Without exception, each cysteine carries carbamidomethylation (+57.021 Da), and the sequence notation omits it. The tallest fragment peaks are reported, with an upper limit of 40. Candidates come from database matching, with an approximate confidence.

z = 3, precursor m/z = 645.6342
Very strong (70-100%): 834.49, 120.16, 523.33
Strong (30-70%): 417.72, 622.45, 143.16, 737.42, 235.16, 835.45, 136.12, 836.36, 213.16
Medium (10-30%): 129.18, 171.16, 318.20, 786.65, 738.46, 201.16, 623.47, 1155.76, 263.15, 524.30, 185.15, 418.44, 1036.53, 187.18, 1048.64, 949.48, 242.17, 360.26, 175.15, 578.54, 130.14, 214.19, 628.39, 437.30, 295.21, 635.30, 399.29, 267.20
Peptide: AVFFAESFSDPDVYNAR (confident, 99%)
Chemical formula: C89H123N21O28
Monoisotopic mass: 1933.8846 Da
Error: -2.0 ppm
Bond coverage: 10 of 16
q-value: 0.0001
Order not fixed by the main ion series: A1-V2, F4-F8, N15-A16
What each peak is:
ion	m/z
immonium F	120.16
immonium Y	136.12
a2	143.16
b2	171.16
y1	175.15
b3	318.20
y3	360.26
y7++	417.72
a4	437.30
y4	523.33
y4 isotope	524.30
y5	622.45
y5 isotope	623.47
y6	737.42
y6 isotope	738.46
y7	834.49
y7 isotope	835.45
y8	949.48
y9	1036.53

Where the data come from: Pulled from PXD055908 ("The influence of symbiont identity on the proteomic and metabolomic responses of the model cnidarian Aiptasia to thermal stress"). Taxon: Exaiptasia diaphana. Sample conditions: material: host tissue fraction (symbionts removed). Enzyme used for proteolysis: trypsin. For these measurements the instrument was Orbitrap Fusion Lumos and fragmentation was done by HCD. Fragment tolerance: 0.5 m/z.